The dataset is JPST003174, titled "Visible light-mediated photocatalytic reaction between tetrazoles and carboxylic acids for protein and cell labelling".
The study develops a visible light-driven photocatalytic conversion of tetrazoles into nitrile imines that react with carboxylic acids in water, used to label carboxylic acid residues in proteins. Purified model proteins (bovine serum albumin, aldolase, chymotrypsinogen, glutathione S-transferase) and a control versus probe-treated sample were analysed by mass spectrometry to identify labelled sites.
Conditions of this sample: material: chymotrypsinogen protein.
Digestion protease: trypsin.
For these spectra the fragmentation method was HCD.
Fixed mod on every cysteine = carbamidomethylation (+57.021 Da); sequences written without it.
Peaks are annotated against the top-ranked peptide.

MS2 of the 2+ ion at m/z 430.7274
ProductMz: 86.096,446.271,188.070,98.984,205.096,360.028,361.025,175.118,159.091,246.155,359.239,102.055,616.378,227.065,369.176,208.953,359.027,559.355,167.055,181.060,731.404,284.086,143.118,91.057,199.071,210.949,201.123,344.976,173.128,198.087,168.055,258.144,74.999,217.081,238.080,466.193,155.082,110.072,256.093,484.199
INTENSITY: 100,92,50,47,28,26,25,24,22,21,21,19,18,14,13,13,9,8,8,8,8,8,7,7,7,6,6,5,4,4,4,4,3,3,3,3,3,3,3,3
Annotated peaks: 86.096 (immonium L/I); 102.055 (a1); 173.128 (int LS-28); 175.118 (y1); 201.123 (int LS); 217.081 (a2); 227.065 (b2-18); 246.155 (y2); 258.144 (int GLS); 284.086 (b3-18); 359.239 (y3); 446.271 (y4); 484.199 (b5-18); 559.355 (y5); 616.378 (y6); 731.404 (y7)
Call: EDGLSLAR [99%]
Precursor error: +0.3 ppm
Share of listed intensity explained: 53%
Cleavages seen: 7 of 7
Protein match: Colipase (CLPS, A0JNQ7)
Residues: 48-55
Species: Bos taurus
Observed mass: 859.440 Da
Stretches of unproven order: none